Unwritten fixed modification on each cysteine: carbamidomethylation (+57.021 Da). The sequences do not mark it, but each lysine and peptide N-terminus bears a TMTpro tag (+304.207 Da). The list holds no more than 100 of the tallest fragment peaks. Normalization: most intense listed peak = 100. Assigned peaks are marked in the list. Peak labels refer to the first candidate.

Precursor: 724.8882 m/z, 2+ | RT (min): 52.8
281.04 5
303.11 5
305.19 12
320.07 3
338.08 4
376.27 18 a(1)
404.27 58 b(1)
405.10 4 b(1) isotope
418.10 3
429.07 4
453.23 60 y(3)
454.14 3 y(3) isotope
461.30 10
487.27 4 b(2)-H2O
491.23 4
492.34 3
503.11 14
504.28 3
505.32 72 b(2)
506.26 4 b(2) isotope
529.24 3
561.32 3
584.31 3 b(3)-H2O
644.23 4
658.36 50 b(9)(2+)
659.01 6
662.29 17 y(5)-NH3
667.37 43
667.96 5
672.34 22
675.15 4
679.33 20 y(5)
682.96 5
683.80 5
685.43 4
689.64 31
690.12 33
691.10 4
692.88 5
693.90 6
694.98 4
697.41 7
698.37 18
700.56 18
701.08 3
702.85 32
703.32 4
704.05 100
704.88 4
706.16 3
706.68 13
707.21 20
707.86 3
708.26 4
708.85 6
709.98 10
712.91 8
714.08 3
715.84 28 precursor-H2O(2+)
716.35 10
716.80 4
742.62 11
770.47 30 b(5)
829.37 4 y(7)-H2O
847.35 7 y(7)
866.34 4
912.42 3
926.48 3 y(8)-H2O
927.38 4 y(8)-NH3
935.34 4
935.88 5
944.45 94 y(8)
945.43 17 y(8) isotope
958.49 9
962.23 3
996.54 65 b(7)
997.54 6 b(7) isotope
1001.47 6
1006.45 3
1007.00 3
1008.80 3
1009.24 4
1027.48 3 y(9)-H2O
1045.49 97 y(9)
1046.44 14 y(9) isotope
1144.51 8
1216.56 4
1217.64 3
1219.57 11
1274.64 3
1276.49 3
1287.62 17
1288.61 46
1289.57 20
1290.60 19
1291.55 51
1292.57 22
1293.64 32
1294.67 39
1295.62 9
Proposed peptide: VTPPAPEYRD [firm, 99%]
Molecular formula: C59[13C]7H102N14[15N]2O20
Monoisotopic mass: 1447.7632 Da
Error: -0.9 ppm
Matched intensity: 44%
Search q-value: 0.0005
Protein match: Sugar-binding protein (KY5_2806, A0A291Q8S0)
Position in protein: 322-331
Neutral mass: 1447.762 Da

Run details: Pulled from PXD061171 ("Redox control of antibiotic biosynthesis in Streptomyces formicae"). The sample was prepared from Streptomyces formicae. Experimental condition: material: whole-cell biomass; medium: SFM agar; time: 5 days growth. Proteins were subjected to digestion with trypsin. Which instrument and fragmentation? Orbitrap Eclipse and CID. Fragments were measured at unit resolution, so match them within 0.5 m/z.